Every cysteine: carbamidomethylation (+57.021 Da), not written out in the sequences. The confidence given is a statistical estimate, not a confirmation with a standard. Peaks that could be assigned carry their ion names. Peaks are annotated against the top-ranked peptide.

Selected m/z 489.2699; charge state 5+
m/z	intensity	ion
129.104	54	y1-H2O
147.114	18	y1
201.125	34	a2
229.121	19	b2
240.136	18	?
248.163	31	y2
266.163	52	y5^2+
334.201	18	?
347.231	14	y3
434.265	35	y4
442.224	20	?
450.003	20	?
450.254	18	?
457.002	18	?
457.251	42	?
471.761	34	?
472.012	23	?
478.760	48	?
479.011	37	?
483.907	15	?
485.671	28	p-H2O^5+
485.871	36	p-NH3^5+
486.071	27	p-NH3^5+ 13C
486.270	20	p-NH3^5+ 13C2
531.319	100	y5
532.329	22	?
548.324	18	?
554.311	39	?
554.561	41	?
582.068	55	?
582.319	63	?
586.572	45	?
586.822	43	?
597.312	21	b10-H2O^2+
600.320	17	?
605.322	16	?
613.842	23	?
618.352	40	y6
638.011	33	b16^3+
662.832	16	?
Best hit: VEKQDKEKPEKDKEISPSVTK - probable, 90%
Mods: none
Calculated monoisotopic mass: 2441.3013 Da
Mass error: +4.8 ppm
Bonds covered: 7 of 20
Source protein: RING1 and YY1-binding protein (RYBP, Q8N488)
Residues: 84-104
Organism: Homo sapiens
Precursor neutral mass: 2441.313 Da

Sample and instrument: This sample is of Homo sapiens origin. Enzyme: trypsin. Fragmentation = HCD.